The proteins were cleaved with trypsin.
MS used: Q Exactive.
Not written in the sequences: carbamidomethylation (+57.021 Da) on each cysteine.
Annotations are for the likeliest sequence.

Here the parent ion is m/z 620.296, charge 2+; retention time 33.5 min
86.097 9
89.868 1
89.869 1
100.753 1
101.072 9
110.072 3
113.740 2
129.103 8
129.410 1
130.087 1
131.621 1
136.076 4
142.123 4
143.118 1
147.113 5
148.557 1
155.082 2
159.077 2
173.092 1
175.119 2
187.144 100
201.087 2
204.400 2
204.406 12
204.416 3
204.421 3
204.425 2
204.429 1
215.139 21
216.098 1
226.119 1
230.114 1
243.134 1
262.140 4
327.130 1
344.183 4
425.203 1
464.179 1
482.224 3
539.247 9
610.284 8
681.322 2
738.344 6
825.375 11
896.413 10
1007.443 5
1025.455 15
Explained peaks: 147.113 [y1 +K]; 262.140 [y2 +D]; 425.203 [y3 +Y]; 482.224 [y4 +G]; 539.247 [y5 +G]; 610.284 [y6 +A]; 681.322 [y7 +A]; 738.344 [y8 +G]; 825.375 [y9 +S]; 896.413 [y10 +A]; 1025.455 [y11 +E]; 215.139 [b2 +TI]; 344.183 [b3 +E]; 129.103 [y1-H2O]; 130.087 [y1-NH3]; 1007.443 [y11-H2O]; 187.144 [a2]; 159.077 [internal-AS]; 173.092 [internal-EA-CO]; 201.087 [internal-EA]; 216.098 [internal-ASG]; 243.134 [internal-IE]; 86.097 [immonium L/I]; 136.076 [immonium Y]
Candidate: TIEASGAAGGYDK
Assignment confidence: 0.99
Modifications: none
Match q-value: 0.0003
Specificity: one end was not made by the enzyme
Residues whose order the peaks leave open: T1-I2